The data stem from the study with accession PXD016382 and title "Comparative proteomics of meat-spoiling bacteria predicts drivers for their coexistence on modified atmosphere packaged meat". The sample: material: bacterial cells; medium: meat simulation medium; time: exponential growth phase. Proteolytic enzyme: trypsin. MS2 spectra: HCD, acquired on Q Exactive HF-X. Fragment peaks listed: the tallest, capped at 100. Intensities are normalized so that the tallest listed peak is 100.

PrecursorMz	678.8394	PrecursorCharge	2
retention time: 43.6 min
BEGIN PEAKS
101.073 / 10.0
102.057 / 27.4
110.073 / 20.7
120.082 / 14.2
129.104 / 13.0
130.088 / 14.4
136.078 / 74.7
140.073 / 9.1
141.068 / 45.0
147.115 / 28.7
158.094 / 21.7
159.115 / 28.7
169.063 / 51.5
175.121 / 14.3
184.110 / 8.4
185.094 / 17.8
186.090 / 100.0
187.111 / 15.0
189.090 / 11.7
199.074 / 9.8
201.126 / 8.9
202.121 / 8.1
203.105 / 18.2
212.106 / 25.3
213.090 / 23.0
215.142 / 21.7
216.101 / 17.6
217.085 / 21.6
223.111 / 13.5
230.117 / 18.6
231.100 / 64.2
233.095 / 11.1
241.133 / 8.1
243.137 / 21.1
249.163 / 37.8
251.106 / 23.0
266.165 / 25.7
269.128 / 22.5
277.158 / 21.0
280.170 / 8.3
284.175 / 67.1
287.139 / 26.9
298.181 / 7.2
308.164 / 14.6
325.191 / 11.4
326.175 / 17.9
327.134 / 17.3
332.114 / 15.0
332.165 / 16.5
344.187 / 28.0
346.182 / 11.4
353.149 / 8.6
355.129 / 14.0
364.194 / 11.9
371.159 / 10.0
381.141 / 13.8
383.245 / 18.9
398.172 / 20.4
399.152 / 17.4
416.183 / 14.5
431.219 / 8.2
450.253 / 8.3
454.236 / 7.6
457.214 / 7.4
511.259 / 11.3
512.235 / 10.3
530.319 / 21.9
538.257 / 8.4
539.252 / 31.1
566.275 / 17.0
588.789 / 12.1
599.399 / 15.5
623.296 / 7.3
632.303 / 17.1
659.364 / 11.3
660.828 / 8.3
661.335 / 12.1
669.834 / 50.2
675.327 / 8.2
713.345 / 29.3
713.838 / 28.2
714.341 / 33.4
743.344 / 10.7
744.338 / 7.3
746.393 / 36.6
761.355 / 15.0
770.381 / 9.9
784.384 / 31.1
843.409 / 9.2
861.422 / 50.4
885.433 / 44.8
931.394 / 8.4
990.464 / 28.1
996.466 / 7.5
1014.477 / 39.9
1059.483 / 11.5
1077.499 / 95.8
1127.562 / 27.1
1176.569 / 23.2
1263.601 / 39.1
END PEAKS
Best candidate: QTIETAFNNYR
Estimated probability: 99%
Molecular formula: C59H89N17O20
Precursor error: +12.7 ppm
Explained intensity: 25%
Bonds covered: 7 of 10
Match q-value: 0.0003
Marked peaks: 101.07 a1, 102.06 immonium E, 120.08 immonium F, 136.08 immonium Y, 158.09 y1-NH3, 175.12 y1, 202.12 a2, 212.11 b2-H2O, 213.09 b2-NH3, 230.12 b2, 325.19 b3-H2O, 326.18 b3-NH3, 344.19 int TIE, 454.24 b4-H2O, 566.28 y4, 669.83 prec-H2O(2+), 713.35 y5, 784.38 y6, 885.43 y7, 996.47 y8-H2O, 1014.48 y8, 1127.56 y9